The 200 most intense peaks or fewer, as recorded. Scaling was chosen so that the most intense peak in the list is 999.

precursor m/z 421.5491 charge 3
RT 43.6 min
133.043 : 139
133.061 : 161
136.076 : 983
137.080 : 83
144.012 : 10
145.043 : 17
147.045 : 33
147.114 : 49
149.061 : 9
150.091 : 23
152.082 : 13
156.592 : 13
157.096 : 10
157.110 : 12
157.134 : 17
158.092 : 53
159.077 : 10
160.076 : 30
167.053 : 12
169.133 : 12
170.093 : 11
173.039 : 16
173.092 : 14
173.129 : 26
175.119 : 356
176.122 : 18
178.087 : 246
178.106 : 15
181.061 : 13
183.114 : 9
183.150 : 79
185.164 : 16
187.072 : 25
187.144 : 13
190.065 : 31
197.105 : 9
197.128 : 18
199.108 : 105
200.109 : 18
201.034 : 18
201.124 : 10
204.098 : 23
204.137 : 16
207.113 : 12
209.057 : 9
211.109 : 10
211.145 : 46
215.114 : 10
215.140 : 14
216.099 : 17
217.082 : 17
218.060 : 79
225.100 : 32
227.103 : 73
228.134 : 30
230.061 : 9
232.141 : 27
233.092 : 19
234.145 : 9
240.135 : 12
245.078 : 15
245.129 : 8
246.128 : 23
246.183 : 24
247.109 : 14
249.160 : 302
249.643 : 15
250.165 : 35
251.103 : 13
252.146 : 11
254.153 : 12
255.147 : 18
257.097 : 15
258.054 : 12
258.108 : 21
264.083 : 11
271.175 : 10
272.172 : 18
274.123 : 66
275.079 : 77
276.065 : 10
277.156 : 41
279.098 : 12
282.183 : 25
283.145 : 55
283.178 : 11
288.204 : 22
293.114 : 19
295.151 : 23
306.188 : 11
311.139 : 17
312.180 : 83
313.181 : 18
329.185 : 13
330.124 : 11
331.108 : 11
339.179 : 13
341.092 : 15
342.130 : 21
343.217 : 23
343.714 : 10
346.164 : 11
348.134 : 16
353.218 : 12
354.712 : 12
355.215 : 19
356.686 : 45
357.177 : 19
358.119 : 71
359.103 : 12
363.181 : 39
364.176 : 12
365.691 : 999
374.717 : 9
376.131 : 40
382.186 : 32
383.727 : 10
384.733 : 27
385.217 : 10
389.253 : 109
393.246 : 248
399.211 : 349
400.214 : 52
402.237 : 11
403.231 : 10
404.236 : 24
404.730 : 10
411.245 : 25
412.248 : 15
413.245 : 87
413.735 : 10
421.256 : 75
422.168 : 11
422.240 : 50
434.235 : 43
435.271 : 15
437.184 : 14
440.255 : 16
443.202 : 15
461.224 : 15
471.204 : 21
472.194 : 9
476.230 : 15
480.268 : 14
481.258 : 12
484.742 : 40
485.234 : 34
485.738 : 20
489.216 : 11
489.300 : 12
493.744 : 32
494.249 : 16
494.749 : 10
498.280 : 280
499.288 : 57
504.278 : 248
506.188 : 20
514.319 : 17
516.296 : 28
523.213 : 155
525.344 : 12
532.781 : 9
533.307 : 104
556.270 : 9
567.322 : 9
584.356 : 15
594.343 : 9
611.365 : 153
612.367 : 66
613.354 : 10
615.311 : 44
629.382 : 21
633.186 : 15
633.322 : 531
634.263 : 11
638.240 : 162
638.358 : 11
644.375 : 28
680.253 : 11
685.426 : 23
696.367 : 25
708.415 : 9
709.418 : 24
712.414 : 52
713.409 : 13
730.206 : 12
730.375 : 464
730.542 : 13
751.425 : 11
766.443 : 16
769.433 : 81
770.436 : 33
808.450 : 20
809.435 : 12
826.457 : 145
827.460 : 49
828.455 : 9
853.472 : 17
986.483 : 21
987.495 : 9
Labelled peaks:
175.119 → y1 +R
312.180 → y2 +H
156.592 → y2(2+)
399.211 → y3 +S
200.109 → y3(2+)
498.280 → y4 +V
249.643 → y4(2+)
611.365 → y5 +L
306.188 → y5(2+)
712.414 → y6 +T
769.433 → y7 +G
385.217 → y7(2+)
826.457 → y8 +G
413.735 → y8(2+)
986.483 → y9 +C[Carbamidomethyl]
493.744 → y9(2+)
277.156 → b2 +YI
437.184 → b3 +C[Carbamidomethyl]
157.110 → y1-H2O
158.092 → y1-NH3
295.151 → y2-NH3
382.186 → y3-NH3
480.268 → y4-H2O
481.258 → y4-NH3
594.343 → y5-NH3
751.425 → y7-H2O
808.450 → y8-H2O
809.435 → y8-NH3
404.730 → y8-H2O(2+)
484.742 → y9-H2O(2+)
485.234 → y9-NH3(2+)
634.263 → b6-H2O
249.160 → a2
216.099 → internal-GGT
275.079 → internal-C[Carbamidomethyl]GG
329.185 → internal-GGTL
376.131 → internal-C[Carbamidomethyl]GGT
133.043 → imm C(cam)
136.076 → imm Y
137.080 → imm Y iso1
176.122 → y1 iso1
250.165 → a2 iso1
313.181 → y2 iso1
400.214 → y3 iso1
485.738 → y9-NH3(2+) iso1
494.249 → y9(2+) iso1
494.749 → y9(2+) iso2
612.367 → y5 iso1
770.436 → y7 iso1
827.460 → y8 iso1
Rank 1: YIC[Carbamidomethyl]GGTLVSHR
Confidence: 0.99
Formula: C54H87N17O16S; Bond coverage: 9 of 10; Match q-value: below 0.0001; Order not shown by the fragments: Y1-I2
Probable co-eluting peptide: LPEDTLR, 2+, precursor 422.23. Ions: b2 211.145, y2 288.204, y3 389.253, y4 504.278, y5 633.322, y6 730.375

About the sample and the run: Taxonomy: Bombyx mori. Recorded for this sample: material: whole animal; time: pupa, day 3 post-pupation; stage: pupa. Proteolysis: trypsin. Tandem mass spectra were obtained on Orbitrap Exploris 480 by means of HCD fragmentation.